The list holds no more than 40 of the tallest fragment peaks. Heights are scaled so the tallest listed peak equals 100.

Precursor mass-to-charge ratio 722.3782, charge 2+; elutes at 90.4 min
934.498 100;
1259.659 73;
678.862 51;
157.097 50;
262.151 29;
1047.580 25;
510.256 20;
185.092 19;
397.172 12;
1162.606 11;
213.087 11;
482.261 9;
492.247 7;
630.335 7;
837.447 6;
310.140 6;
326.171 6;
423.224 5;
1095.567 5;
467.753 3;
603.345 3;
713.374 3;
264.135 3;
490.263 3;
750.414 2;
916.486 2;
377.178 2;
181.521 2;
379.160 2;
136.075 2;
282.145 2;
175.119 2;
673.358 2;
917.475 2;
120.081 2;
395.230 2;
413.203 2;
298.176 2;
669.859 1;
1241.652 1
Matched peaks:
- 175.119: y1
- 262.151: y2
- 377.178: y3
- 490.263: y4
- 603.345: y5
- 750.414: y6
- 837.447: y7
- 934.498: y8
- 467.753: y8 2+
- 1047.580: y9
- 1162.606: y10
- 1259.659: y11
- 630.335: y11 2+
- 678.862: y12 2+
- 185.092: b2
- 282.145: b3
- 397.172: b4
- 510.256: b5
- 916.486: y8-H2O
- 917.475: y8-NH3
- 1241.652: y11-H2O
- 669.859: y12-H2O 2+
- 264.135: b3-H2O
- 379.160: b4-H2O
- 492.247: b5-H2O
- 157.097: a2
- 482.261: a5
- 713.374: prec-H2O 2+
- 213.087: int(PD)
- 298.176: int(LPS)
- 310.140: int(PPD)
- 326.171: int(PDL)
- 413.203: int(DLPS)
- 423.224: int(PPDL)
- 673.358: int(PSFLLD)
- 120.081: F immonium
Sequence: SPPDLPSFLLDSR [high, 99%]
Modifications: none
Formula: C65H102N16O21
Intensity explained: 98%
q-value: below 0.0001
From protein: ATP-dependent Clp protease proteolytic subunit (KIW84_065795, A0A9D5AAQ2)
Position in protein: 148-160
Organism: Pisum sativum

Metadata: The origin of the sample is Lathyrus oleraceus. Peptides were generated by digestion with trypsin. The peptides were measured on Orbitrap Eclipse.